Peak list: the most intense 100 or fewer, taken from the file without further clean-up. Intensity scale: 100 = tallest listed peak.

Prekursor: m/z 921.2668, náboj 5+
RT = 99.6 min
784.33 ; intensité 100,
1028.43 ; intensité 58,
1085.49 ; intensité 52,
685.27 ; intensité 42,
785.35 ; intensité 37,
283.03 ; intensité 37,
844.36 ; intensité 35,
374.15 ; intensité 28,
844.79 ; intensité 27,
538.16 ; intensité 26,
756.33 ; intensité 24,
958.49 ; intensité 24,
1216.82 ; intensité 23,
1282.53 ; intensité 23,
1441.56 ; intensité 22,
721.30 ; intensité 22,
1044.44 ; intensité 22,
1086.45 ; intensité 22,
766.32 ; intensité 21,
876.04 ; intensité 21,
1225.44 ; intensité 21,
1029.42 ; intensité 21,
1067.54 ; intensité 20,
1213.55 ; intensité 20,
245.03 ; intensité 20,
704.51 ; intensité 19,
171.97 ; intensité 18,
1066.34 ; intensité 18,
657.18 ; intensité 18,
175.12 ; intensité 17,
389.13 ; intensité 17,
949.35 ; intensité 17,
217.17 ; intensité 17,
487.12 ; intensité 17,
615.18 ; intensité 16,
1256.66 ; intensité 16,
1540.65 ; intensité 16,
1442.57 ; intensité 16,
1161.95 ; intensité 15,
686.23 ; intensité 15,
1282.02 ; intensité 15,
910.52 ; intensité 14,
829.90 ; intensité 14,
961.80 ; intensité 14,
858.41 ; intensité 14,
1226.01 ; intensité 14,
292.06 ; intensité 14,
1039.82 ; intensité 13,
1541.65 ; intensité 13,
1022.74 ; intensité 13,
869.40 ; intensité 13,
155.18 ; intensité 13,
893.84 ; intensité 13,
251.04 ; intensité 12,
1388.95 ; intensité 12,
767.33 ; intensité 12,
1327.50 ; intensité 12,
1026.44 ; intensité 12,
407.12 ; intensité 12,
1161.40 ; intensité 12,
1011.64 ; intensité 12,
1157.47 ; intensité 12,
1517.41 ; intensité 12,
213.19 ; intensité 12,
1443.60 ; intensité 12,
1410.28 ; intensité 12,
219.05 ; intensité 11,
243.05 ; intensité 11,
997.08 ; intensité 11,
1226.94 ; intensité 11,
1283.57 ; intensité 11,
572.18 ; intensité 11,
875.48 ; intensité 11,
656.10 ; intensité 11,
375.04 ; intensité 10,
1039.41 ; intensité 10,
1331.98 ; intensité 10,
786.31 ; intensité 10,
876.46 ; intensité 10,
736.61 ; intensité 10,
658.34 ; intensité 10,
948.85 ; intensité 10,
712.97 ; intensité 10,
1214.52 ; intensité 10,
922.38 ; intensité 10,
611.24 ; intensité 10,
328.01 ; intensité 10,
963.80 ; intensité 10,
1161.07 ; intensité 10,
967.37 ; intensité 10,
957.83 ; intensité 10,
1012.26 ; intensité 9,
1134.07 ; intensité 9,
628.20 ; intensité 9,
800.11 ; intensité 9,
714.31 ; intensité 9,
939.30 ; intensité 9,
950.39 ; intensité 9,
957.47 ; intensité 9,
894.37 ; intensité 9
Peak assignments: 175.12 [y1], 875.48 [y6], 1085.49 [y8], 1213.55 [y9], 1327.50 [y10], 1441.56 [y11], 721.30 [y11++], 1540.65 [y12], 844.36 [y13++], 1039.41 [y16++], 1161.07 [y18++], 1225.44 [y19++], 1282.02 [y20++], 251.04 [b2], 538.16 [b5], 685.27 [b6], 784.33 [b7], 766.32 [b7-H2O], 756.33 [a7], 686.23 [b6 isotope], 767.33 [b7-H2O isotope], 785.35 [b7 isotope], 1086.45 [y8 isotope], 1214.52 [y9 isotope], 1442.57 [y11 isotope], 1541.65 [y12 isotope]
Best candidate: LHTDAFVPGQPFELQFLVLENEYQVFVNNKPIC[+57.0215]QFAH[+57.0215]R
ID confidence: 0.60
Not ruled out: LHTDAFVPGQPFELQFLVLENEYQVFVNNK[+57.0215]PIC[+57.0215]QFAHR (prob. 0.15)

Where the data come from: The protein sample was treated with trypsin for digestion. The technique used to fragment the peptides was HCD. Expect fragment mass errors of up to 0.5 m/z.